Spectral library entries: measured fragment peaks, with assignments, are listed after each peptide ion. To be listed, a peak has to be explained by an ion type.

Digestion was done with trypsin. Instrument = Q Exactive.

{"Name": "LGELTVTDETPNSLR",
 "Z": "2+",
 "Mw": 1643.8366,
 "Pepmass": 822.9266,
 "peaks": [[171.11,0.20,"b2"],[175.12,0.13,"y1"],[187.07,0.13,"int. GE"],[300.16,0.58,"b3"],[586.33,0.28,"y5"],[687.38,0.27,"y6"],[816.42,0.25,"y7"],[931.45,0.31,"y8"],[1032.50,1.00,"y9"],[1131.56,0.37,"y10"],[1214.59,0.09,"y11-H2O"],[1232.61,0.50,"y11"]]}
Conf.: secure